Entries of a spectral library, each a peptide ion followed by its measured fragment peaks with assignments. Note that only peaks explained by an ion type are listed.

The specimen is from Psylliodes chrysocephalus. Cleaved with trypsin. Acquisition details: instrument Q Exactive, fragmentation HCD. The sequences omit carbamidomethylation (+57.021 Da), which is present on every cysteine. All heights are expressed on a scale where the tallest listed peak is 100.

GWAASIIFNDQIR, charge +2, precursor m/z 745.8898
120.081	32	F immonium
159.092	14	W immonium
173.129	17	internal SI-CO
175.119	30	y(1)
201.124	31	internal SI
216.114	24	a(2)
230.113	8	internal AAS
233.164	7	internal IF-CO
244.108	83	b(2)
261.159	7	internal IF
262.118	8	internal FN
288.204	8	y(2)
315.143	69	b(3)
386.182	16	b(4)
416.261	19	y(3)
445.218	7	a(5)
455.199	8	b(5)-H2O
473.212	9	b(5)
531.291	13	y(4)
568.288	12	b(6)-H2O
586.295	7	b(6)
645.335	41	y(5)
792.400	92	y(6)
905.485	100	y(7)
1018.565	39	y(8)
1105.601	61	y(9)
1176.637	39	y(10)
1247.670	33	y(11)
Match probability: 0.99

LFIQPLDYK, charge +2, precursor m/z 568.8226
84.045	8	Q-NH3 immonium
84.081	10	K-NH3 immonium
86.097	100	L/I immonium
101.071	11	Q immonium
120.081	46	F immonium
129.102	26	y(1)-H2O
130.086	11	y(1)-NH3
136.076	19	Y immonium
147.113	21	y(1)
233.165	89	a(2)
242.150	23	internal IQ
261.160	65	b(2)
310.176	27	y(2)
326.171	17	internal PLD
374.243	6	b(3)
425.201	10	y(3)
489.234	5	internal PLDY
618.311	4	y(5)-NH3
635.340	71	y(5)
745.388	12	y(6)-H2O
746.373	24	y(6)-NH3
763.404	7	y(6)
876.481	22	y(7)
1023.549	5	y(8)
Match probability: 0.99

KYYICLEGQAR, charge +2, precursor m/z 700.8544
101.107	8	a(1)
136.076	19	Y immonium
175.119	33	y(1)
246.155	3	y(2)
249.159	9	internal YI-CO
264.169	4	a(2)
274.122	3	internal IC
274.154	11	b(2)-H2O
275.138	15	b(2)-NH3
277.154	4	internal YI
292.165	24	b(2)
299.139	8	internal YY-CO
327.133	10	internal YY
403.165	2	internal CLE
414.211	8	y(4)-NH3
427.232	7	a(3)
431.236	29	y(4)
437.215	12	b(3)-H2O
438.202	6	b(3)-NH3
455.228	16	b(3)
540.318	12	a(4)
560.277	20	y(5)
568.315	13	b(4)
673.360	24	y(6)
691.854	3	prec-H2O++
692.337	17	prec-NH3++
728.338	3	b(5)
833.392	87	y(7)
841.418	3	b(6)
946.476	60	y(8)
1109.539	100	y(9)
1272.604	52	y(10)
Match probability: 0.99

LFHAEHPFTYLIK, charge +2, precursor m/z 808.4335
120.081	17	F immonium
129.102	28	y(1)-H2O
130.086	25	y(1)-NH3
136.076	26	Y immonium
147.113	44	y(1)
209.103	17	internal HA
233.165	16	a(2)
260.197	40	y(2)
261.158	9	b(2)
285.135	10	internal FH
320.136	9	internal HAE-H2O
338.145	18	internal HAE
346.176	7	internal PFT
373.281	17	y(3)
380.208	15	b(3)-H2O
398.218	73	b(3)
469.256	25	b(4)
475.207	10	internal HAEH
490.242	11	b(8)++
531.762	26	b(9)-H2O++
536.345	10	y(4)
540.766	27	b(9)++
598.300	41	b(5)
609.829	8	y(10)++
613.293	50	b(10)-H2O++
622.299	59	b(10)++
637.389	8	y(5)
678.359	100	y(11)++
707.363	21	a(6)
735.357	52	b(6)
751.894	21	y(12)++
784.457	8	y(6)
799.429	11	prec-H2O++
881.512	64	y(7)
1000.561	10	y(8)-H2O
1018.570	29	y(8)
1147.613	24	y(9)
1218.651	41	y(10)
1225.582	8	b(10)-H2O
1243.587	17	b(10)
1355.701	11	y(11)
1356.684	39	b(11)
1469.756	10	b(12)
Match probability: 0.99

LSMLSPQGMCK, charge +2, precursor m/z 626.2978
101.071	37	Q immonium
104.053	67	M immonium
129.102	9	y(1)-H2O
130.086	13	y(1)-NH3
147.113	36	y(1)
173.128	28	a(2)
183.113	5	b(2)-H2O
186.087	18	internal QG
191.084	7	internal SM-CO
201.123	47	b(2)
217.137	26	internal ML-CO
219.079	17	internal SM
226.120	3	internal PQ
245.132	12	internal ML
307.143	20	y(2)
314.153	54	b(3)-H2O
332.163	32	b(3)
360.660	14	y(6)++
404.176	6	y(7)++
414.180	3	internal PQGM
495.205	25	y(4)
606.234	3	y(5)-NH3
720.317	100	y(6)
807.349	94	y(7)
920.434	39	y(8)
1051.477	19	y(9)
1138.508	16	y(10)
Match probability: 0.99